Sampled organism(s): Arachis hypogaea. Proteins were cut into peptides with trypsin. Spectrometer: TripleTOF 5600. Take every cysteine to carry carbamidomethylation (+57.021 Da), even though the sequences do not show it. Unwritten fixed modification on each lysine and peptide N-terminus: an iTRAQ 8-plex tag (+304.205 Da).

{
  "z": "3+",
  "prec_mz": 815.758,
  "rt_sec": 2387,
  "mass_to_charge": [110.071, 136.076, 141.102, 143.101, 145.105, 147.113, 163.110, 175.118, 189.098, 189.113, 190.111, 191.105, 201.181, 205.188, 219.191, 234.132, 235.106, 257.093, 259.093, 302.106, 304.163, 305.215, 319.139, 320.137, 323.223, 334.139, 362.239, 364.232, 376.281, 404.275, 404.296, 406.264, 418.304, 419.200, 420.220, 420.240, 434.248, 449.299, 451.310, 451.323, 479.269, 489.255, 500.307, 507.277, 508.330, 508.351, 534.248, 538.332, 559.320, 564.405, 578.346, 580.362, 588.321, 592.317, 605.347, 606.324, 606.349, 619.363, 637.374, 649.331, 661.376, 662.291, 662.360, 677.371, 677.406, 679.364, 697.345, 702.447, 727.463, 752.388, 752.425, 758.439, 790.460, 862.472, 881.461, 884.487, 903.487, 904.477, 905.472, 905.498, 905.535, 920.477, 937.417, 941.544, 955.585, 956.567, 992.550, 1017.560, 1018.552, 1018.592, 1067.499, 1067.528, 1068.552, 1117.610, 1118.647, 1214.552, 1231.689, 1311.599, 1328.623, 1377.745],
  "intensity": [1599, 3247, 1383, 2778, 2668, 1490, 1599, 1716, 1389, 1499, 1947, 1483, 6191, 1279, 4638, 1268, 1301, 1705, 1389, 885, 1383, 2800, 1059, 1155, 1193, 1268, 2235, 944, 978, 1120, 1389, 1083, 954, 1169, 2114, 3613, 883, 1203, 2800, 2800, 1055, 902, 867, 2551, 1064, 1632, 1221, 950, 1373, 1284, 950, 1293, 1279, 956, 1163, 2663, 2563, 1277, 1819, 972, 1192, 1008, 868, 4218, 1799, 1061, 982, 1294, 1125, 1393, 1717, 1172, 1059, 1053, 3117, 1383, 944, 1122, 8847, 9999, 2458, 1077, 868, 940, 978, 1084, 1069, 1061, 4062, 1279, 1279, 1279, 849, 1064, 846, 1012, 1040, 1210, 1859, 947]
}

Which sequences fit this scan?
1. N(deam)SVALDIVNFGEEDEGK (near certain)

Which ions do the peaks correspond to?
451.323 → y1
508.330 → y2
637.374 → y3
752.425 → y4
881.461 → y5
1067.528 → y7
1328.623 → y9
920.477 → y14^2
420.240 → b1
507.277 → b2
606.349 → b3
677.371 → b4
790.460 → b5
905.498 → b6
1018.592 → b7
1231.689 → b9
619.363 → y3-H2O
1311.599 → y9-NH3
489.255 → b2-H2O
588.321 → b3-H2O
479.269 → a2
578.346 → a3
305.215 → whole tag